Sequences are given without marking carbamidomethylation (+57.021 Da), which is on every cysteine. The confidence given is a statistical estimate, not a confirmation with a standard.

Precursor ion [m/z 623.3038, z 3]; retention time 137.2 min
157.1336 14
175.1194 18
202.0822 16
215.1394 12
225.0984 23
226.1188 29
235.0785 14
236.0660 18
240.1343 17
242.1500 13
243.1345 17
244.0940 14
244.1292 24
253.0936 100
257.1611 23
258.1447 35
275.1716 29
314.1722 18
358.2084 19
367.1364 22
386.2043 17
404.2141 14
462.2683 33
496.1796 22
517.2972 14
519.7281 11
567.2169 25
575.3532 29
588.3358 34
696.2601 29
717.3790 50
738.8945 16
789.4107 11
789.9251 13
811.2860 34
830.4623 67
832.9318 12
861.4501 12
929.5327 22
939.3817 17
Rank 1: DHNEAEDKVIEALEQK (prob. 99%)
Molecular formula: C78H126N22O31
Monoisotopic mass: 1866.8959 Da
Precursor error: -3.4 ppm
Matched intensity: 70%
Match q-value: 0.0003
Protein: ATP synthase subunit b (THAPSDRAFT_24864, B8CCH4)
Position in protein: 95-110
Neutral mass: 1866.890 Da
Order taken from the database: D1-H2, Q15-K16
Peak annotations:
157.1336 14 ?
175.1194 18 ?
202.0822 16 ?
215.1394 12 internal IE-CO
225.0984 23 a2
226.1188 29 ?
235.0785 14 ?
236.0660 18 ?
240.1343 17 ?
242.1500 13 ?
243.1345 17 internal IE
244.0940 14 internal NE
244.1292 24 internal DK
253.0936 100 b2
257.1611 23 y2-H2O
258.1447 35 y2-NH3
275.1716 29 y2
314.1722 18 internal IEA
358.2084 19 ?
367.1364 22 b3
386.2043 17 y3-H2O
404.2141 14 y3
462.2683 33 ?
496.1796 22 b4
517.2972 14 y4
519.7281 11 b9++
567.2169 25 b5
575.3532 29 ?
588.3358 34 y5
696.2601 29 b6
717.3790 50 y6
738.8945 16 ?
789.4107 11 ?
789.9251 13 ?
811.2860 34 b7
830.4623 67 y7
832.9318 12 ?
861.4501 12 ?
929.5327 22 y8
939.3817 17 b8

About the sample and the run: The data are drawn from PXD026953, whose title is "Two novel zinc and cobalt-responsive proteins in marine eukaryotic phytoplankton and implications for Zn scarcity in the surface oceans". The sample: organism: Thalassiosira pseudonana; strain: CCMP1335; material: whole cells; treatment: cobalt added (no zinc); time: log phase; medium: EDTA-buffered trace metal seawater medium. Digestion was done with trypsin. What were the spectra measured on? Q Exactive.